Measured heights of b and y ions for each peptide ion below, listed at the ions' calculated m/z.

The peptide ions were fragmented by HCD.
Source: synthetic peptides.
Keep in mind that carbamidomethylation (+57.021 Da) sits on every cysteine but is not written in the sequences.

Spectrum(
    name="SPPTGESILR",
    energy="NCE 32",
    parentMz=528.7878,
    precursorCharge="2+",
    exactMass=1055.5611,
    msms={175.119: (3, "y1"), 185.092: (21, "b2"), 282.145: (2, "b3"), 288.203: (1, "y2"), 383.193: (1, "b4"), 388.219: (1, "y7^2+"), 401.287: (1, "y3"), 436.745: (18, "y8^2+"), 440.214: (1, "b5"), 485.272: (45, "y9^2+"), 488.319: (5, "y4"), 569.257: (1, "b6"), 617.362: (2, "y5"), 674.383: (12, "y6"), 775.431: (17, "y7"), 872.484: (100, "y8"), 969.536: (1, "y9")}
)

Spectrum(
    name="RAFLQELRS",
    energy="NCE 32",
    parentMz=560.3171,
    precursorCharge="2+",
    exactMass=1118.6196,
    msms={106.050: (4, "y1"), 228.146: (4, "b2"), 262.151: (3, "y2"), 308.682: (5, "b5^2+"), 373.203: (5, "b6^2+"), 375.235: (100, "y3"), 429.745: (1, "b7^2+"), 488.298: (16, "b4"), 504.278: (4, "y4"), 507.796: (59, "b8^2+"), 616.357: (22, "b5"), 632.336: (8, "y5"), 745.399: (91, "b6"), 858.483: (16, "b7"), 892.489: (12, "y7"), 963.526: (19, "y8")}
)

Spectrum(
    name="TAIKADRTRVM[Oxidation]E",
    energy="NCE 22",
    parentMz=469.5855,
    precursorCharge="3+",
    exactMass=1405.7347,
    msms={148.060: (1, "y1"), 173.092: (26, "b2"), 286.176: (2, "b3"), 378.722: (2, "b7^2+"), 404.211: (10, "y6^2+"), 461.724: (2, "y7^2+"), 497.243: (17, "y8^2+"), 561.290: (47, "y9^2+"), 600.335: (2, "b6"), 617.832: (100, "y10^2+"), 651.313: (1, "y5"), 653.351: (11, "y11^2+")}
)

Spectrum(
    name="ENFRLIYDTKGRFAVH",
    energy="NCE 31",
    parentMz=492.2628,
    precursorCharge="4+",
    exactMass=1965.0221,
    msms={156.077: (100, "y1"), 237.129: (1, "y4^2+"), 244.093: (3, "b2"), 255.145: (8, "y2"), 274.135: (1, "b4^2+"), 305.843: (26, "y8^3+"), 326.182: (1, "y3"), 330.677: (2, "b5^2+"), 343.690: (11, "y6^2+"), 344.186: (7, "y9^3+"), 398.540: (15, "y10^3+"), 407.738: (14, "y7^2+"), 458.262: (66, "y8^2+"), 473.251: (2, "y4"), 515.775: (53, "y9^2+"), 525.963: (7, "y13^3+"), 547.262: (8, "b4"), 571.302: (1, "b14^3+"), 574.986: (23, "y14^3+"), 597.307: (100, "y10^2+"), 613.000: (20, "y15^3+"), 629.352: (1, "y5"), 653.849: (6, "y11^2+"), 660.346: (12, "b5"), 669.346: (1, "b11^2+"), 686.373: (16, "y6"), 710.391: (3, "y12^2+"), 773.430: (7, "b6"), 814.468: (5, "y7"), 915.516: (3, "y8"), 936.494: (1, "b7"), 1030.543: (2, "y9"), 1051.521: (3, "b8")}
)

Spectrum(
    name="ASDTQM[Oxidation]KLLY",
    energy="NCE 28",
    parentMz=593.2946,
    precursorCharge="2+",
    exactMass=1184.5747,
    msms={159.076: (16, "b2"), 182.081: (81, "y1"), 274.103: (7, "b3"), 295.165: (49, "y2"), 375.151: (10, "b4"), 389.674: (17, "b7^2+"), 406.223: (2, "y6^2+"), 408.249: (1, "y3"), 446.216: (42, "b8^2+"), 456.747: (7, "y7^2+"), 502.758: (15, "b9^2+"), 503.210: (3, "b5"), 514.260: (2, "y8^2+"), 536.344: (9, "y4"), 557.776: (2, "y9^2+"), 650.245: (9, "b6"), 683.380: (12, "y5"), 778.340: (31, "b7"), 811.438: (8, "y6"), 891.424: (100, "b8"), 912.486: (9, "y7"), 1004.508: (41, "b9"), 1027.513: (9, "y8"), 1114.545: (2, "y9")}
)

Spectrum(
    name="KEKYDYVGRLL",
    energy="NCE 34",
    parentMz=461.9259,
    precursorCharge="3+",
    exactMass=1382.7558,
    msms={132.102: (2, "y1"), 245.186: (3, "y2"), 258.145: (3, "b2"), 275.155: (1, "b4^2+"), 279.192: (3, "y5^2+"), 332.669: (5, "b5^2+"), 360.724: (1, "y6^2+"), 386.240: (2, "b3"), 401.287: (2, "y3"), 414.200: (4, "b6^2+"), 418.237: (1, "y7^2+"), 458.309: (100, "y4"), 463.735: (1, "b7^2+"), 549.303: (2, "b4"), 557.377: (48, "y5"), 563.816: (2, "y9^2+"), 626.838: (1, "b10^2+"), 628.338: (3, "y10^2+"), 664.330: (6, "b5"), 720.440: (15, "y6"), 827.393: (4, "b6"), 835.467: (5, "y7"), 998.531: (4, "y8")}
)

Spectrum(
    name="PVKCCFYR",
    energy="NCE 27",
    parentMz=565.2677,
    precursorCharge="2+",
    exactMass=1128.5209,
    msms={175.119: (9, "y1"), 197.128: (30, "b2"), 325.223: (8, "b3"), 338.182: (3, "y2"), 467.207: (100, "y6^2+"), 485.251: (9, "y3"), 485.254: (9, "b4"), 516.741: (34, "y7^2+"), 645.281: (15, "y4"), 645.285: (15, "b5"), 805.312: (74, "y5"), 933.407: (91, "y6"), 955.416: (4, "b7"), 1032.475: (16, "y7")}
)

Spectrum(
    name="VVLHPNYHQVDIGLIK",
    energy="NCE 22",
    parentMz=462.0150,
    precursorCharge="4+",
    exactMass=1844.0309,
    msms={147.113: (3, "y1"), 187.144: (1, "y3^2+"), 199.144: (13, "b2"), 215.655: (1, "y4^2+"), 225.147: (1, "b4^2+"), 260.197: (2, "y2"), 272.197: (1, "y5^2+"), 312.228: (1, "b3"), 320.840: (1, "b8^3+"), 330.695: (1, "b6^2+"), 363.526: (3, "b9^3+"), 373.281: (1, "y3"), 379.245: (1, "y7^2+"), 396.549: (1, "b10^3+"), 430.302: (4, "y4"), 434.891: (2, "b11^3+"), 443.274: (2, "y8^2+"), 449.287: (3, "b4"), 466.258: (18, "y12^3+"), 480.756: (2, "b8^2+"), 491.593: (1, "b13^3+"), 511.803: (1, "y9^2+"), 511.944: (13, "y13^3+"), 543.386: (3, "y5"), 544.785: (3, "b9^2+"), 549.639: (100, "y14^3+"), 582.661: (82, "y15^3+"), 593.335: (1, "y10^2+"), 594.320: (1, "b10^2+"), 650.356: (1, "y11^2+"), 651.833: (5, "b11^2+"), 658.413: (4, "y6"), 698.883: (34, "y12^2+"), 708.375: (1, "b12^2+"), 736.886: (3, "b13^2+"), 757.482: (3, "y7"), 767.412: (3, "y13^2+"), 793.428: (1, "b14^2+"), 823.446: (1, "b7"), 823.954: (1, "y14^2+"), 885.540: (1, "y8"), 960.505: (1, "b8"), 1022.599: (1, "y9")}
)

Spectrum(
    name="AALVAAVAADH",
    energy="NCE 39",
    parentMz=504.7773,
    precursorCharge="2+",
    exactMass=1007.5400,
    msms={143.081: (41, "b2"), 156.077: (100, "y1"), 256.166: (79, "b3"), 271.104: (72, "y2"), 342.141: (43, "y3"), 355.234: (12, "b4"), 413.178: (54, "y4"), 426.271: (5, "b5"), 497.308: (2, "b6"), 512.246: (23, "y5"), 583.283: (21, "y6"), 654.321: (39, "y7"), 753.389: (12, "y8"), 866.473: (1, "y9")}
)

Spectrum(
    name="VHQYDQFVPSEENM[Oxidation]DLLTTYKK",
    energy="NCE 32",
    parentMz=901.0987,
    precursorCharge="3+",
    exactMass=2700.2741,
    msms={147.113: (22, "y1"), 237.135: (68, "b2"), 275.208: (22, "y2"), 365.193: (33, "b3"), 438.271: (24, "y3"), 528.257: (15, "b4"), 539.319: (21, "y4"), 640.366: (20, "y5"), 753.451: (23, "y6"), 771.342: (79, "b6"), 842.909: (39, "y14^2+"), 866.535: (22, "y7"), 892.443: (17, "y15^2+"), 918.410: (100, "b7"), 981.562: (17, "y8"), 1017.479: (57, "b8"), 1371.682: (17, "y11"), 1684.810: (29, "y14")}
)

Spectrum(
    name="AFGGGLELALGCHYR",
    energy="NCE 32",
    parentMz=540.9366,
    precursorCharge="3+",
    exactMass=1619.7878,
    msms={175.119: (27, "y1"), 219.113: (43, "b2"), 338.182: (15, "y2"), 403.192: (10, "y6^2+"), 438.711: (9, "y7^2+"), 475.241: (12, "y3"), 495.253: (20, "y8^2+"), 559.774: (17, "y9^2+"), 616.316: (7, "y10^2+"), 635.272: (10, "y4"), 644.827: (8, "y11^2+"), 673.338: (8, "y12^2+"), 692.293: (100, "y5"), 701.848: (62, "y13^2+"), 745.388: (7, "b8"), 805.377: (62, "y6"), 876.414: (90, "y7"), 989.499: (45, "y8"), 1118.541: (24, "y9")}
)

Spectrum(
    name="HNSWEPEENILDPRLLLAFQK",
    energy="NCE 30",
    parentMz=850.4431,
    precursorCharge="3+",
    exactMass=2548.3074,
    msms={147.113: (10, "y1"), 252.109: (36, "b2"), 275.171: (7, "y2"), 339.141: (7, "b3"), 422.240: (5, "y3"), 493.277: (4, "y4"), 525.220: (4, "b4"), 543.345: (100, "y9^2+"), 562.226: (1, "b9^2+"), 606.361: (2, "y5"), 618.768: (1, "b10^2+"), 654.263: (19, "b5"), 719.445: (1, "y6"), 770.964: (1, "y13^2+"), 832.529: (1, "y7"), 880.358: (2, "b7"), 948.533: (13, "y16^2+"), 972.484: (1, "b16^2+"), 1009.401: (2, "b8"), 1013.054: (2, "y17^2+"), 1029.026: (2, "b17^2+"), 1064.545: (3, "b18^2+"), 1085.683: (18, "y9"), 1106.094: (1, "y18^2+"), 1123.444: (3, "b9"), 1138.079: (2, "b19^2+"), 1200.710: (1, "y10"), 1206.632: (2, "y20^2+"), 1236.528: (1, "b10"), 1313.794: (1, "y11"), 1464.639: (15, "b12")}
)

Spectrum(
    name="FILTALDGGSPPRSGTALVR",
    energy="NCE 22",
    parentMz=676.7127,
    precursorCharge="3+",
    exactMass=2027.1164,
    msms={261.160: (57, "b2"), 374.244: (16, "b3"), 475.292: (10, "b4"), 527.312: (20, "y10^2+"), 546.329: (7, "b5"), 570.828: (7, "y11^2+"), 599.339: (6, "y12^2+"), 627.849: (31, "y13^2+"), 659.413: (4, "b6"), 685.363: (55, "y14^2+"), 741.905: (65, "y15^2+"), 774.440: (5, "b7"), 777.423: (48, "y16^2+"), 827.947: (75, "y17^2+"), 884.489: (100, "y18^2+")}
)